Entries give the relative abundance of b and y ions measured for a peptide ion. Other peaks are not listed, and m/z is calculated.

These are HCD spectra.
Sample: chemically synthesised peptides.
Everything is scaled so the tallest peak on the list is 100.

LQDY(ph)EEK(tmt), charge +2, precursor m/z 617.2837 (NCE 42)
242.150 : 20% b2
357.177 : 9% b3
376.276 : 100% y1
505.318 : 73% y2
634.361 : 50% y3
877.391 : 25% y4
992.418 : 42% y5

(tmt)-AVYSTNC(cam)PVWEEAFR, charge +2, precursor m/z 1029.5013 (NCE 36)
175.119 : 30% y1
301.207 : 100% b1
322.187 : 3% y2
393.224 : 31% y3
400.276 : 83% b2
522.267 : 26% y4
563.339 : 45% b3
650.371 : 21% b4
651.310 : 10% y5
751.419 : 15% b5
837.389 : 15% y6
865.462 : 21% b6
936.457 : 3% y7
1025.492 : 37% b7
1033.510 : 37% y8
1193.541 : 15% y9
1221.614 : 26% b9
1307.584 : 20% y10
1408.631 : 17% y11
1495.663 : 39% y12
1536.735 : 3% b11
1658.727 : 40% y13
1665.778 : 3% b12
1757.795 : 23% y14

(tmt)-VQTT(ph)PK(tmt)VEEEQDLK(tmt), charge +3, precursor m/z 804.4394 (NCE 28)
329.239 : 9% b1
376.276 : 8% y1
457.297 : 5% b2
489.360 : 19% y2
558.345 : 3% b3
597.338 : 8% b6++
604.387 : 3% y3
646.873 : 4% b7++
711.394 : 4% b8++
732.445 : 3% y4
739.359 : 2% b4
775.915 : 3% b9++
788.453 : 1% y9++
836.980 : 100% y10++
840.437 : 2% b10++
861.488 : 2% y5
961.979 : 4% b12++
990.531 : 3% y6
1119.573 : 5% y7
1218.641 : 3% y8

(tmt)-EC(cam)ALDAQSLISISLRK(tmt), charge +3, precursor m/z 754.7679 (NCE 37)
266.692 : 1% y2++
323.234 : 3% y3++
359.213 : 38% b1
366.750 : 5% y4++
376.276 : 41% y1
423.292 : 6% y5++
466.808 : 8% y6++
519.243 : 26% b2
523.350 : 10% y7++
532.377 : 4% y2
579.892 : 8% y8++
590.281 : 42% b3
623.408 : 10% y9++
645.461 : 4% y3
687.438 : 10% y10++
703.365 : 32% b4
722.956 : 88% y11++
732.493 : 18% y4
780.470 : 18% y12++
818.392 : 100% b5
837.012 : 14% y13++
845.577 : 11% y5
872.530 : 15% y14++
889.429 : 31% b6
932.609 : 44% y6
944.014 : 12% b15++
952.545 : 27% y15++
1045.693 : 20% y7
1104.519 : 21% b8
1158.777 : 7% y8
1217.603 : 8% b9
1245.809 : 16% y9
1330.687 : 4% b10
1373.868 : 7% y10
1417.719 : 2% b11
1444.905 : 7% y11
1559.932 : 7% y12
1673.016 : 2% y13

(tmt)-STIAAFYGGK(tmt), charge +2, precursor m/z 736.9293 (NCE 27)
317.202 : 34% b1
376.276 : 18% y1
418.250 : 50% b2
433.297 : 23% y2
490.319 : 74% y3
531.334 : 82% b3
602.371 : 91% b4
653.382 : 83% y4
673.408 : 89% b5
800.450 : 80% y5
820.477 : 69% b6
871.488 : 80% y6
942.525 : 100% y7
983.540 : 38% b7
1040.561 : 13% b8
1055.609 : 29% y8
1097.583 : 10% b9
1156.656 : 29% y9

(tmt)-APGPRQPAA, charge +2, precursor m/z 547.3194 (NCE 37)
161.092 : 6% y2
258.145 : 29% y3
301.207 : 79% b1
354.721 : 54% b5++
397.219 : 8% y8++
418.751 : 22% b6++
455.282 : 24% b3
467.277 : 5% b7++
502.796 : 10% b8++
639.357 : 4% y6
696.379 : 5% y7
708.435 : 10% b5
793.432 : 100% y8

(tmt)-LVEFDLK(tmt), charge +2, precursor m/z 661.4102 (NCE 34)
343.254 : 65% b1
376.276 : 32% y1
442.323 : 37% b2
489.360 : 100% y2
571.365 : 37% b3
604.387 : 17% y3
718.434 : 11% b4
751.455 : 28% y4
833.461 : 69% b5
880.498 : 31% y5
946.545 : 10% b6
979.566 : 38% y6

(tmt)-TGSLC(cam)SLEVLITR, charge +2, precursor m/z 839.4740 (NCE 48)
175.119 : 100% y1
276.167 : 25% y2
331.218 : 30% b1
388.239 : 25% b2
389.251 : 15% y3
475.271 : 73% b3
502.335 : 13% y4
588.355 : 37% b4
601.403 : 23% y5
730.446 : 3% y6
748.386 : 31% b5
835.418 : 45% b6
843.530 : 3% y7
948.502 : 17% b7
1077.545 : 26% b8
1090.593 : 2% y9
1176.613 : 3% b9
1203.677 : 1% y10
1290.709 : 1% y11
1347.730 : 2% y12